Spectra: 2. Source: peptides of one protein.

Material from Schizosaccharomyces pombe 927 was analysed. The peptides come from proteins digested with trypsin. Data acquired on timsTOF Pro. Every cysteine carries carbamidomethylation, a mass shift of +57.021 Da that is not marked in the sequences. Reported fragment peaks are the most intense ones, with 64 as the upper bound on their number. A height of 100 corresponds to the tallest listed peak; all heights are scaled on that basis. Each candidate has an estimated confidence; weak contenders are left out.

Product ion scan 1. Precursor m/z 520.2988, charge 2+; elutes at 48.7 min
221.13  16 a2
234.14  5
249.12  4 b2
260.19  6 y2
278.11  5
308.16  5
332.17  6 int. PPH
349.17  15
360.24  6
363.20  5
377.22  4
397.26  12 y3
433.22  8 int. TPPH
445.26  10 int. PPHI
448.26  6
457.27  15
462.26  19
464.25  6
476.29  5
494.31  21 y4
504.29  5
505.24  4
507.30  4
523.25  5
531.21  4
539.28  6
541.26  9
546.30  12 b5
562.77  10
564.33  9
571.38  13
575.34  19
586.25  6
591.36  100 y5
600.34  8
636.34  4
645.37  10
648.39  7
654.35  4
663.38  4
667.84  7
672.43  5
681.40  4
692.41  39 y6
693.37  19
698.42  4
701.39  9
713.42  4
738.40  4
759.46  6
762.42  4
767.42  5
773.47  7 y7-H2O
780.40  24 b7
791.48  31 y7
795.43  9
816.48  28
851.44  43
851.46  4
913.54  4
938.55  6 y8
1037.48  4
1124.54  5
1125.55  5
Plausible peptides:
  TFVTPPHIK (0.99)

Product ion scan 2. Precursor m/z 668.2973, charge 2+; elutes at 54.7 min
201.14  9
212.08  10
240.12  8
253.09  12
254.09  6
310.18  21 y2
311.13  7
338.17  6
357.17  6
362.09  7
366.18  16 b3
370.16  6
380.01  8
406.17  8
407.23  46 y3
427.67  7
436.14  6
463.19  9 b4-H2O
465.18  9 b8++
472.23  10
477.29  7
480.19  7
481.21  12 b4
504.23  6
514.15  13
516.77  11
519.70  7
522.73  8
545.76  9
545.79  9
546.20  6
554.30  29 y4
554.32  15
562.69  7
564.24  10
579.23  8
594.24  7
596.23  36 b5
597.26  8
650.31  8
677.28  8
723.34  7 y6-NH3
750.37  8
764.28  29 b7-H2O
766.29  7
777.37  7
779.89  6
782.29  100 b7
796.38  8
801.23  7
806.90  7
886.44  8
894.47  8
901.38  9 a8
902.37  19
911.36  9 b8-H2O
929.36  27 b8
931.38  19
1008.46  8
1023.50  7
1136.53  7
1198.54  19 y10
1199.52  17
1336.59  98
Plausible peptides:
  HDIDDADFPYK (0.99)

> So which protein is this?
Vacuolar transporter chaperone complex subunit 2 (vtc2, O13718).

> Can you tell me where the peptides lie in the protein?
HDIDDADFPYK (409-419), TFVTPPHIK (592-600).

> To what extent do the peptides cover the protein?
Coverage = 20/734 residues = 3%.